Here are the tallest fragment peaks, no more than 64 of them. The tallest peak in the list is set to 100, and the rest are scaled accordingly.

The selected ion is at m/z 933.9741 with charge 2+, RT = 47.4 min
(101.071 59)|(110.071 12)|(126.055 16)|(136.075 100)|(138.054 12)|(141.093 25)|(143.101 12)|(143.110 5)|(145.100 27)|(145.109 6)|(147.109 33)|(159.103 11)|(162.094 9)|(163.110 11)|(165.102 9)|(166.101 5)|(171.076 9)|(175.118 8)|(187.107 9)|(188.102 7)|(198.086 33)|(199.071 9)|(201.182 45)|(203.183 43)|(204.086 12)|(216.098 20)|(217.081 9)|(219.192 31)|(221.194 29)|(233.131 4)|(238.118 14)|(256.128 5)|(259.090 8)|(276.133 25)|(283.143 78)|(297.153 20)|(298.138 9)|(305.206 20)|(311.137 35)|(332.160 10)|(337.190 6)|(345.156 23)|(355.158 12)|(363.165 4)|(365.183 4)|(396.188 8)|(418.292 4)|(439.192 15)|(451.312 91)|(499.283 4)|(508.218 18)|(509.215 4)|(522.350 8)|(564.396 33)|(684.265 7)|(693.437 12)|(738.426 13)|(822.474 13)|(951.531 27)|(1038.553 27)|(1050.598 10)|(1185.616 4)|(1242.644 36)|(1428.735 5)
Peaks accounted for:
451.312: y1
564.396: y2
693.437: y3
822.474: y4
951.531: y5
1038.553: y6
1185.616: y7
1242.644: y8
1428.735: y10
311.137: b2
439.192: b3
508.218: b4-H2O
283.143: a2
187.107: internal-SV
199.071: internal-SE-H2O
217.081: internal-SE
259.090: internal-EE
276.133: internal-FQ
363.165: internal-FQS
101.071: Q immonium
136.075: Y immonium
305.206: tag ion
Leading candidate: YFQSVGFSEEEIK(+304.21) 0.99
Mods: an iTRAQ 8-plex tag on K13 | Neutral mass: 1865.934 Da

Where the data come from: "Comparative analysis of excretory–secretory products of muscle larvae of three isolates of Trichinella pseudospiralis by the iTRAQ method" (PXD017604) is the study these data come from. The analysed material came from Trichinella pseudospiralis. Sample conditions: material: excretory-secretory products of muscle larvae; time: muscle larva stage; isolates mixed: USA, Australia, Russia (2 channels each). Peptides were generated by digestion with trypsin. Recorded on Q Exactive.